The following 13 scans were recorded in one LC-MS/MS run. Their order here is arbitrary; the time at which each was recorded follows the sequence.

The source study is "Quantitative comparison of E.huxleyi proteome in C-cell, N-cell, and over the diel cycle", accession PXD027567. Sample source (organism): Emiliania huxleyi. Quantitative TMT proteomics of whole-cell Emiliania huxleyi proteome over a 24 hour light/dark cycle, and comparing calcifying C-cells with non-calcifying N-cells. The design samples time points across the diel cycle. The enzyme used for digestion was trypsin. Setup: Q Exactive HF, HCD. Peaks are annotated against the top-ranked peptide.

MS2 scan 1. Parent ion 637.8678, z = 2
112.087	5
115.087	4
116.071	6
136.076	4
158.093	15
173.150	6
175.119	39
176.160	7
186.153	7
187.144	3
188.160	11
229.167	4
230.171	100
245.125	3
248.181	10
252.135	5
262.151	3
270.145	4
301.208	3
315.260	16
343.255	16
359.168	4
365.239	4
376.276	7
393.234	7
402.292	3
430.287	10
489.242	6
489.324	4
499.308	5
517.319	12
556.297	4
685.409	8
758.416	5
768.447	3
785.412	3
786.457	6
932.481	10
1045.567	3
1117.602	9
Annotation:
175.119  y1
262.151  y2
758.416  y7
932.481  y9
343.255  b1
430.287  b2
517.319  b3
685.409  b5
786.457  b6
158.093  y1-NH3
245.125  y2-NH3
359.168  y3-NH3
499.308  b3-H2O
768.447  b6-H2O
315.260  a1
402.292  a2
489.324  a3
252.135  PAT-H2O internal
270.145  PAT internal
112.087  imm(R-NH3)
230.171  cleaved tag
Top candidate: (+229.16)-LSSPATLNSR
Estimated confidence: 99%
Eluted at 60.3 min

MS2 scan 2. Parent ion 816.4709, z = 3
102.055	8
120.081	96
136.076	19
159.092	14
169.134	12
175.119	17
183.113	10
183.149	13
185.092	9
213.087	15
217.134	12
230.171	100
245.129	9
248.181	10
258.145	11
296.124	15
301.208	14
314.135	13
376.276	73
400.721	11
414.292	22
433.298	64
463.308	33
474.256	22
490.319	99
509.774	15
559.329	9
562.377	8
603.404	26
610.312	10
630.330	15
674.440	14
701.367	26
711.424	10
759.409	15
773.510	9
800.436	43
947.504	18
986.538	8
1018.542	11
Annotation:
376.276  y1
433.298  y2
490.319  y3
603.404  y4
674.440  y5
773.510  y6
301.208  b1
630.330  b4
701.367  b5
800.436  b6
947.504  b7
1018.542  b8
258.145  GVT internal
120.081  imm(F)
230.171  cleaved tag
Top candidate: (+229.16)-ADVDAVFASGGVTGVVVALGGK(+229.16)
Estimated confidence: 99%
Eluted at 230.3 min

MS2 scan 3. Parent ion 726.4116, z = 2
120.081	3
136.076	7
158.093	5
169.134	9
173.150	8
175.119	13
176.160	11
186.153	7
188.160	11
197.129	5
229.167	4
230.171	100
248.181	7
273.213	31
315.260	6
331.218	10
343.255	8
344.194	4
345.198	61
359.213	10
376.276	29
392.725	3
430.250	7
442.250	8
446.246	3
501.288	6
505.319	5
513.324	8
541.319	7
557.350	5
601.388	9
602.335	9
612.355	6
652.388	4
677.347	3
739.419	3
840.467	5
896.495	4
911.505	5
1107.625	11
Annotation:
376.276  y1
505.319  y2
652.388  y3
739.419  y4
840.467  y5
911.505  y6
1107.625  y8
345.198  b1
442.250  b2
541.319  b3
612.355  b4
513.324  a3
120.081  imm(F)
230.171  cleaved tag
Top candidate: (+229.16)-DPVATSFEK(+229.16)
Estimated confidence: 99%
Eluted at 106.7 min

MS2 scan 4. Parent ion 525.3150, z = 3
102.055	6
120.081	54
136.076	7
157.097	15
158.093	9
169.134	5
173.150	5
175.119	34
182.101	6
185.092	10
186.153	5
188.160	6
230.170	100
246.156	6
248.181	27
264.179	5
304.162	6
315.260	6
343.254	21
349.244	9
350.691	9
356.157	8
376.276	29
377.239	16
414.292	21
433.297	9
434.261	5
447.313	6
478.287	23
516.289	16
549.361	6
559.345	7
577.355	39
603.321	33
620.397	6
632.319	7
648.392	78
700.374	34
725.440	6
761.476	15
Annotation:
175.119  y1
246.156  y2
516.289  y5
603.321  y6
700.374  y7
350.691  y7^2
377.239  b1
478.287  b2
577.355  b3
648.392  b4
761.476  b5
158.093  y1-NH3
559.345  b3-H2O
349.244  a1
549.361  a3
620.397  a4
157.097  PS-CO internal
185.092  PS internal
356.157  PSGN internal
120.081  imm(F)
230.170  cleaved tag
Top candidate: (+229.16)-FTVALLPSGNVAR
Estimated confidence: 99%
Eluted at 178.5 min

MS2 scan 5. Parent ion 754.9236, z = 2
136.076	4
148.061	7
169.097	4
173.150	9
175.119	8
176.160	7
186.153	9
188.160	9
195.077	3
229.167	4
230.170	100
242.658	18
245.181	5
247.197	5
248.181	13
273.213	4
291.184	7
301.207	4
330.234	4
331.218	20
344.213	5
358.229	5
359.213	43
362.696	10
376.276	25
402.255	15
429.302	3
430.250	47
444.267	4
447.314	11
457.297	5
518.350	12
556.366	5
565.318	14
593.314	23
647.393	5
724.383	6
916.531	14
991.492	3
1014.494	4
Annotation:
376.276  y1
447.314  y2
518.350  y3
647.393  y4
916.531  y7
359.213  b1
430.250  b2
593.314  b3
991.492  b7
429.302  y2-H2O
331.218  a1
402.255  a2
565.318  a3
136.076  imm(Y)
230.170  cleaved tag
Top candidate: (+229.16)-EAYPTAEAAK(+229.16)
Estimated confidence: 99%
Eluted at 57.0 min

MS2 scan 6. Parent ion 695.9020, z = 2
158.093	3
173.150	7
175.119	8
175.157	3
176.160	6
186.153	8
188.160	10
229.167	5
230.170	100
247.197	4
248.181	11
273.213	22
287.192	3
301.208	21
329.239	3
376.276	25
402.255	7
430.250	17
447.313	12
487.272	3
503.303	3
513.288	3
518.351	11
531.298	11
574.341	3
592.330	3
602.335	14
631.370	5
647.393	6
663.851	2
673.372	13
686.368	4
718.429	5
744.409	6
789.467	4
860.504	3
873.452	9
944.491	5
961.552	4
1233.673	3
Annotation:
376.276  y1
447.313  y2
518.351  y3
647.393  y4
718.429  y5
789.467  y6
860.504  y7
961.552  y8
301.208  b1
430.250  b2
531.298  b3
602.335  b4
673.372  b5
744.409  b6
873.452  b7
944.491  b8
513.288  b3-H2O
273.213  a1
402.255  a2
503.303  a3
574.341  a4
230.170  cleaved tag
Top candidate: (+229.16)-AETAAAEAAK(+229.16)
Estimated confidence: 99%
Eluted at 39.4 min

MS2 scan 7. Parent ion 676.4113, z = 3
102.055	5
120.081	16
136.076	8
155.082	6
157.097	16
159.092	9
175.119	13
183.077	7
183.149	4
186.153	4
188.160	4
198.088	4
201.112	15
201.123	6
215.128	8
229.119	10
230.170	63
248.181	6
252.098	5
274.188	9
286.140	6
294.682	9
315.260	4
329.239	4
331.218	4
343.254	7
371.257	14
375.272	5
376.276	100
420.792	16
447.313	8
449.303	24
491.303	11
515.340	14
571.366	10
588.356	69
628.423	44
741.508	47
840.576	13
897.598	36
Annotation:
376.276  y1
491.303  y2
588.356  y3
294.682  y3^2
343.254  b1
515.340  b3
628.423  b4
741.508  b5
840.576  b6
897.598  b7
315.260  a1
157.097  VG internal
201.123  VE-CO internal
229.119  VE internal
286.140  GVE internal
102.055  imm(E)
230.170  cleaved tag
Top candidate: (+229.16)-LTALLVGVEASGVPDK(+229.16)
Estimated confidence: 99%
Eluted at 221.0 min

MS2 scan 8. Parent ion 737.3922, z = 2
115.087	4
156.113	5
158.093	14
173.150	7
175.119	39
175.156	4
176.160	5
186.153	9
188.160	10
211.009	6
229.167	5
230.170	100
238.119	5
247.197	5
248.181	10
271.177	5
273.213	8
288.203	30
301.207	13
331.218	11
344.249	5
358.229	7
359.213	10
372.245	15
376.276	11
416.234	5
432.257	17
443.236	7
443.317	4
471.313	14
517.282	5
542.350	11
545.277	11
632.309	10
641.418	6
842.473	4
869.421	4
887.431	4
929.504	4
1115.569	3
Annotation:
175.119  y1
288.203  y2
842.473  y8
929.504  y9
1115.569  y11
359.213  b1
416.234  b2
545.277  b3
632.309  b4
887.431  b7
158.093  y1-NH3
271.177  y2-NH3
869.421  b7-H2O
331.218  a1
517.282  a3
230.170  cleaved tag
Top candidate: (+229.16)-EGESPGTVAELR
Estimated confidence: 99%
Eluted at 63.8 min

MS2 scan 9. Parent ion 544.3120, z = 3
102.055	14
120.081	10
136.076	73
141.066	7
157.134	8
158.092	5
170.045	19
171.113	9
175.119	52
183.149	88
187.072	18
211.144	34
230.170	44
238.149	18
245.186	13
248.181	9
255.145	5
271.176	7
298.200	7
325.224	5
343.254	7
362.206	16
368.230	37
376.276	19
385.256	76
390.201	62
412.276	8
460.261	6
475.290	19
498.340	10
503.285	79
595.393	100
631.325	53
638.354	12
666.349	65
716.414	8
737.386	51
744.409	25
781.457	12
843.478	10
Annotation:
175.119  y1
385.256  y3
498.340  y4
595.393  y5
298.200  y5^2
781.457  y7
390.201  b1
503.285  b2
666.349  b3
737.386  b4
158.092  y1-NH3
271.176  y2-NH3
368.230  y3-NH3
362.206  a1
475.290  a2
638.354  a3
171.113  IG internal
183.149  PL-CO internal
187.072  GE internal
211.144  PL internal
102.055  imm(E)
136.076  imm(Y)
230.170  cleaved tag
Top candidate: (+229.16)-C(+57.02)IYAIGEPLPIR
Estimated confidence: 99%
Eluted at 180.1 min

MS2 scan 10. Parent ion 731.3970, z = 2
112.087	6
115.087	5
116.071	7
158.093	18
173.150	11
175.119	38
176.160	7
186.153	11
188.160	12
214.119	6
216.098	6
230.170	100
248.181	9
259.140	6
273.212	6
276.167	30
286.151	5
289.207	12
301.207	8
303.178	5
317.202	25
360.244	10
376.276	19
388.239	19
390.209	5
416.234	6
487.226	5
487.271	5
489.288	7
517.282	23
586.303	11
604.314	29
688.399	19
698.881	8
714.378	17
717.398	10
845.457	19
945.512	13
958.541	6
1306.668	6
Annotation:
175.119  y1
303.178  y2
390.209  y3
945.512  y8
317.202  b1
388.239  b2
517.282  b3
604.314  b4
717.398  b5
845.457  b6
958.541  b7
158.093  y1-NH3
286.151  y2-NH3
487.226  y4-NH3
586.303  b4-H2O
289.207  a1
360.244  a2
489.288  a3
216.098  SQ internal
112.087  imm(R-NH3)
230.170  cleaved tag
Top candidate: (+229.16)-SAESLQLNSQR
Estimated confidence: 99%
Eluted at 46.8 min

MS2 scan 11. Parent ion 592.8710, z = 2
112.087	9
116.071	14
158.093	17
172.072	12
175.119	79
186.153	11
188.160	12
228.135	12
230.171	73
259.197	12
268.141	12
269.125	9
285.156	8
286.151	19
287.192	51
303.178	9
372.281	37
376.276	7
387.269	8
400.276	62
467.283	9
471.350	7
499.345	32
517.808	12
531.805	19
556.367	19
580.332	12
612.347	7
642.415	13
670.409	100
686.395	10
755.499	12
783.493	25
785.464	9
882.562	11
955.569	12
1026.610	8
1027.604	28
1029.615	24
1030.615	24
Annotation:
175.119  y1
303.178  y2
686.395  y6
785.464  y7
287.192  b1
400.276  b2
499.345  b3
556.367  b4
670.409  b5
783.493  b6
882.562  b7
158.093  y1-NH3
286.151  y2-NH3
612.347  y5-NH3
259.197  a1
372.281  a2
471.350  a3
642.415  a5
755.499  a6
172.072  GN internal
228.135  NI internal
285.156  GNI internal
112.087  imm(R-NH3)
230.171  cleaved tag
Top candidate: (+229.16)-GLVGNIVQR
Estimated confidence: 99%
Eluted at 91.6 min

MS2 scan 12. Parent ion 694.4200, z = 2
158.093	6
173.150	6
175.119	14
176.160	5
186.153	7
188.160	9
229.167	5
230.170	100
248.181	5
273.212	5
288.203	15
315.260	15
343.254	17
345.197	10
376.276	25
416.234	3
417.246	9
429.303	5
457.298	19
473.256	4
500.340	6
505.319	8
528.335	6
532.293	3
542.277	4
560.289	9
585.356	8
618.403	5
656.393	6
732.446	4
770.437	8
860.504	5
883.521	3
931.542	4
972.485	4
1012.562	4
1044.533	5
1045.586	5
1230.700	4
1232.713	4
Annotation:
376.276  y1
505.319  y2
618.403  y3
732.446  y4
860.504  y6
931.542  y7
1045.586  y8
343.254  b1
457.298  b2
528.335  b3
585.356  b4
656.393  b5
770.437  b6
883.521  b7
1012.562  b8
315.260  a1
429.303  a2
500.340  a3
230.170  cleaved tag
Top candidate: (+229.16)-LNAGANLEK(+229.16)
Estimated confidence: 99%
Eluted at 87.7 min

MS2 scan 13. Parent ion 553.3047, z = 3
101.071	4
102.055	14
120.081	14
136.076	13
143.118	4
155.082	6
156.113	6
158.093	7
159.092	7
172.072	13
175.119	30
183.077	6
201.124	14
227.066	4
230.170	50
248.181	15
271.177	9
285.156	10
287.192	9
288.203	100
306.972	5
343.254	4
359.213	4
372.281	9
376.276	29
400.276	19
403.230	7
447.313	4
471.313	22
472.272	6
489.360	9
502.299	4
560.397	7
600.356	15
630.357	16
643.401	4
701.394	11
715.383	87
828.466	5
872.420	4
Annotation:
175.119  y1
288.203  y2
403.230  y3
502.299  y4
630.357  y6
701.394  y7
287.192  b1
400.276  b2
471.313  b3
600.356  b4
715.383  b5
828.466  b6
158.093  y1-NH3
271.177  y2-NH3
372.281  a2
102.055  imm(E)
230.170  cleaved tag
Top candidate: (+229.16)-GIAEDIEAGAVDIR
Estimated confidence: 99%
Eluted at 166.6 min